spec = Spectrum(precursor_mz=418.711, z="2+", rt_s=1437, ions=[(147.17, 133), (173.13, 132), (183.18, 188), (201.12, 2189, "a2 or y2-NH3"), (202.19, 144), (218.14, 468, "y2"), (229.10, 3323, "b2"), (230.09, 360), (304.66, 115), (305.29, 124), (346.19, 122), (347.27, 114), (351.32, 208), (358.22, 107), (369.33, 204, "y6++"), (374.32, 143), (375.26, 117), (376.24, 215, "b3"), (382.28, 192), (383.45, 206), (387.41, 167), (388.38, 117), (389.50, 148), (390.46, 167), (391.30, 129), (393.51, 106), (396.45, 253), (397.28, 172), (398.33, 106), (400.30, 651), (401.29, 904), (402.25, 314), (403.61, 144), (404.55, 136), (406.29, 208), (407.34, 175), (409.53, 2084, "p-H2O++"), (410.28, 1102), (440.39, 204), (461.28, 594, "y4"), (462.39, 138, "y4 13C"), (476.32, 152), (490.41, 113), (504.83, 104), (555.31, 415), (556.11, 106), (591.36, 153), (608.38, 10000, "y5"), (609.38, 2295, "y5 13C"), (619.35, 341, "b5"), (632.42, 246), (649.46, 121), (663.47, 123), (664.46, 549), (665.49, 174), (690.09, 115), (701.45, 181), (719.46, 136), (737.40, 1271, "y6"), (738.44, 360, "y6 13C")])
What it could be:
1) VEFNEAK (high, 99%)
Modifications: none; Molecular formula: C37H57N9O13; Theoretical neutral mass: 835.4076 Da; Cleavages seen: 4 of 6; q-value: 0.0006; Neutral mass: 835.407 Da

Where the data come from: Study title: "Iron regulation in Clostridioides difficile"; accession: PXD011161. Species of origin: Clostridioides difficile 050-P50-2011. The sample: material: cells (cytoplasmic proteome); genotype: wild type; treatment: low iron; dose: 0.2 µM iron; time: exponential growth phase; medium: Clostridium difficile minimal medium (CDMM). Proteolysis was carried out with trypsin. The spectra come from LTQ Orbitrap Elite, and fragmentation was by CID. MS2 resolution: low (0.5 m/z tolerance).